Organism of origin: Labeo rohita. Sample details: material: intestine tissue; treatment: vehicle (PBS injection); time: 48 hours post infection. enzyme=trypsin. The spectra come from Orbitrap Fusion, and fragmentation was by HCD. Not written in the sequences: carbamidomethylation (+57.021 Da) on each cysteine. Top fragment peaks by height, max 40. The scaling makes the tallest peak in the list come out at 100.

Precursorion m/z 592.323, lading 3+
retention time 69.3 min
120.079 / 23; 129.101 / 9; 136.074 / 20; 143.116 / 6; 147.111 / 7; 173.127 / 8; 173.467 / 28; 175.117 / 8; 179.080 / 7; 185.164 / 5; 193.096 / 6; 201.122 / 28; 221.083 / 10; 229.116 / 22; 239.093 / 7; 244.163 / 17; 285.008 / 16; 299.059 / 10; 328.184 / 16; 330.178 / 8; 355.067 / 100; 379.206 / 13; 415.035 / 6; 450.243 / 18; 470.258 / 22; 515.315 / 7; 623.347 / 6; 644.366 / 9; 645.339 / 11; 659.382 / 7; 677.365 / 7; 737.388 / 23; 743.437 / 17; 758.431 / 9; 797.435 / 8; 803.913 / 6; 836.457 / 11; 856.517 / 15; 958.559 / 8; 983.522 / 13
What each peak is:
- 129.101: y1-H2O+
- 136.074: Imm-Y
- 147.111: y1+
- 244.163: y2+
- 470.258: y4+
- 645.339: b6+
- 758.431: b7+
- 797.435: y7+
Peptide call: KGMNTLIGYDLVPEPK
Certainty: 90%
Mods: none | Formula: C80H131N19O24S | Calculated monoisotopic mass: 1773.9335 Da | Bond coverage: 6 of 15 | Order not shown by the fragments: K1-L6, G8-Y9, D10-V12, P13-E14